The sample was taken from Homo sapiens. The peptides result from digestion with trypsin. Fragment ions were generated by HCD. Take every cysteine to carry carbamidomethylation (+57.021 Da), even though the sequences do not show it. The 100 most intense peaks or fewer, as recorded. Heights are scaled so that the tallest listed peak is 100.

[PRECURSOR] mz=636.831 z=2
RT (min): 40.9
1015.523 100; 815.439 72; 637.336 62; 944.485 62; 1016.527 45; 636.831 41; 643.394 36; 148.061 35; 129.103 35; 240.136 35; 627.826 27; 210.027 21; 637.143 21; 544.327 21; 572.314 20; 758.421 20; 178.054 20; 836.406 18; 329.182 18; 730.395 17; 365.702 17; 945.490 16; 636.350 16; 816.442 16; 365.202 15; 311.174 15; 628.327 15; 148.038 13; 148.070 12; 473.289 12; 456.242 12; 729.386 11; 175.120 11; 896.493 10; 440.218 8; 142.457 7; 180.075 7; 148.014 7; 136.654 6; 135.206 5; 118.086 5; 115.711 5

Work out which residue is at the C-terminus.
That is arginine (R).

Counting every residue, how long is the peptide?
It contains 12 residues.

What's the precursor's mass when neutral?
Computed: 1271.647 Da. Method: (m/z − 1.00728) × 2.

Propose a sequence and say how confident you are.
1) EKAEGDVAALNR (prob. 99%)

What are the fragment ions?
[(175.120, "y1"), (473.289, "y4"), (544.327, "y5"), (643.394, "y6"), (758.421, "y7"), (815.439, "y8"), (944.485, "y9"), (1015.523, "y10"), (572.314, "y11 2+"), (329.182, "b3"), (240.136, "b2-H2O"), (311.174, "b3-H2O"), (440.218, "b4-H2O"), (627.826, "precursor-H2O 2+"), (636.831, "precursor 2+"), (628.327, "precursor-H2O 2+ isotope"), (637.336, "precursor 2+ isotope"), (816.442, "y8 isotope"), (945.490, "y9 isotope"), (1016.527, "y10 isotope")]

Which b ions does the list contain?
b3.

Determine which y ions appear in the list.
y1, y4, y5, y6, y7, y8, y9, y10 and y11.

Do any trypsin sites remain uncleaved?
Cleavage did not occur after K2; the total is 1.